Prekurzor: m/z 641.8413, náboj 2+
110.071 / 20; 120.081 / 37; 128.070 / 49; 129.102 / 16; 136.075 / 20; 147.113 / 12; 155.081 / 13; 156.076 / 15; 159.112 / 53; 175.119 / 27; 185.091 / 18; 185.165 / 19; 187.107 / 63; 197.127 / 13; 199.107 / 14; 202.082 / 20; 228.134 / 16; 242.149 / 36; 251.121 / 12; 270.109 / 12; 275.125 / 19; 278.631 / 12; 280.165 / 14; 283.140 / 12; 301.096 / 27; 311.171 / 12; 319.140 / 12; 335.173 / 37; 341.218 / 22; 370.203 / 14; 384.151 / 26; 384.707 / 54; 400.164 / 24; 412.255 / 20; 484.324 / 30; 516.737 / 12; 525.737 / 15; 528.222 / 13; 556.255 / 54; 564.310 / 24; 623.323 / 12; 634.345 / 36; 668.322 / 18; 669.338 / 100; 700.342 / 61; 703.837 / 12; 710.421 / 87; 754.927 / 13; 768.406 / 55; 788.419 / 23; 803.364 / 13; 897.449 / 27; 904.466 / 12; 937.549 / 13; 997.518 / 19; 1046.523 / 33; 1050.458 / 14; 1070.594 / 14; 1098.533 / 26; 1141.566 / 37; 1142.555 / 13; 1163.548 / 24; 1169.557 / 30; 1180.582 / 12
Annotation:
156.076: y1
319.140: y2
700.342: y6
997.518: y9
187.107: b2
159.112: a2
110.071: immonium H
136.075: immonium Y
Top candidate: SVVPSIPNLGYH
How sure: 60%

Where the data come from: The sample was prepared from Arabidopsis thaliana. The study asks how blue light intensity reaches the Arabidopsis circadian clock, showing that CRY2 binds the clock protein PRR9 and limits its phosphorylation. Immunoprecipitation-mass spectrometry of PRR9-GFP from blue-light-exposed transgenic seedlings, in biological replicates, was used to map in vivo PRR9 phosphorylation sites. Peptides were produced with trypsin as the protease. The measurements used Orbitrap Fusion Lumos as the mass spectrometer and HCD for fragmentation.